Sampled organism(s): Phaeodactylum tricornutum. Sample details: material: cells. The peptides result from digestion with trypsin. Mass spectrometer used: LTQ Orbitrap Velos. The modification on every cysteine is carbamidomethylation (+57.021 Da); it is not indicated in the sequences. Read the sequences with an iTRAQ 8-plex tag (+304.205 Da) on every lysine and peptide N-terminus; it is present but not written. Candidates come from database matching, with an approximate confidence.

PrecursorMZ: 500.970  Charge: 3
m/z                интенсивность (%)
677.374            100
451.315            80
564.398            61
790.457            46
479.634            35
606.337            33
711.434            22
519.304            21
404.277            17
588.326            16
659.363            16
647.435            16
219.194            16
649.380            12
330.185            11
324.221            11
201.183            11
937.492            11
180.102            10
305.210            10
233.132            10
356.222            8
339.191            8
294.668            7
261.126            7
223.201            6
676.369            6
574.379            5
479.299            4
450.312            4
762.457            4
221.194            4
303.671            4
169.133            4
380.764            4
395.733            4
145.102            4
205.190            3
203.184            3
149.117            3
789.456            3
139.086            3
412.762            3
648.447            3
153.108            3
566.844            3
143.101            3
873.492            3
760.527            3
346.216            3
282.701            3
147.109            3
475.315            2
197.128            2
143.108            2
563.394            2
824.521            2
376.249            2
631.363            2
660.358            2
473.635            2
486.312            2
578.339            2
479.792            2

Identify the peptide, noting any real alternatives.
VDSALM[Oxidation]LK - confident

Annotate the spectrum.
y1 = 451.315, y2 = 564.398, y2^2 = 282.701, y3 = 711.434, y3^2 = 356.222, y4 = 824.521, y4^2 = 412.762, b1 = 404.277, b2 = 519.304, b3 = 606.337, b4 = 677.374, b5 = 790.457, b6 = 937.492, y3-CH4SO = 647.435, y3-CH4SO^2 = 324.221, y4-CH4SO^2 = 380.764, b3-H2O = 588.326, b4-H2O = 659.363, b6-CH4SO = 873.492, a3 = 578.339, a4 = 649.380, a5 = 762.457, prec-CH4SO^3 = 479.634, LM[Oxidation]-CO internal = 233.132, LM[Oxidation] internal = 261.126, intact tag = 305.210

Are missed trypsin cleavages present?
Zero.

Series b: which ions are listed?
b1, b2, b3, b4, b5 and b6.